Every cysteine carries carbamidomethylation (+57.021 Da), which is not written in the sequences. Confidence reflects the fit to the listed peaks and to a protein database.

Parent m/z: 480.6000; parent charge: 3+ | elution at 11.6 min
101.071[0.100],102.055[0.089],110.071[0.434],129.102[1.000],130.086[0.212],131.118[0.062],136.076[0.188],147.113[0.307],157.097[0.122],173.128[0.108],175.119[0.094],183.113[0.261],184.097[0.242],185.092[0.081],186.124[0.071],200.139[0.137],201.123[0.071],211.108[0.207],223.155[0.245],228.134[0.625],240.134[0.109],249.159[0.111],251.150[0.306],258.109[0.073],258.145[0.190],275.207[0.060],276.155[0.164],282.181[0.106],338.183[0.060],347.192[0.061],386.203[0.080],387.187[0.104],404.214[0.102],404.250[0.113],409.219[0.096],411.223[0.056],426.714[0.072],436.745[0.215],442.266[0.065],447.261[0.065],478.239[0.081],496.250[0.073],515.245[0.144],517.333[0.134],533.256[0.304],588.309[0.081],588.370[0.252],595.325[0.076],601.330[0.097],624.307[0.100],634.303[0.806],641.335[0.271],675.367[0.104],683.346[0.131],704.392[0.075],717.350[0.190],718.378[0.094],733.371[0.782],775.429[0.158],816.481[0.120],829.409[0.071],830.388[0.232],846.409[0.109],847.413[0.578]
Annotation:
y1	147.11
y2	276.16
y3	404.25
y4	517.33
y5	588.37
y6	816.48
y10 2+	595.33
b2	251.15
b3	338.18
b4	409.22
b5	496.25
b6	624.31
b7 2+	426.71
y1-H2O	129.10
y1-NH3	130.09
y2-H2O	258.15
b5-H2O	478.24
a2	223.16
internal ALKE	442.27
internal ASQK[+100.0160]	515.25
imm(Q)	101.07
imm(E)	102.06
imm(H)	110.07
Possible sequences:
1. HLSASQK[+100.0160]ALKEK - strong, 90%
Molecular formula: C62H106N18O21
Monoisotopic mass: 1438.7780 Da
From protein: Cytochrome c oxidase subunit 4 isoform 1, mitochondrial (COX4I1, P13073)
Taxon: Homo sapiens
Measured neutral mass: 1438.778 Da
Order not shown by the fragments: H1-L2

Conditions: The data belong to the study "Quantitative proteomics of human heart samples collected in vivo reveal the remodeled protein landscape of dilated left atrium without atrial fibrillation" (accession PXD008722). Source organism: Homo sapiens. Sample conditions: material: right atrium biopsy; clinical group: mitral valve regurgitation; fraction: 8. Digestion was done with trypsin. Run on Q Exactive, fragmented with HCD.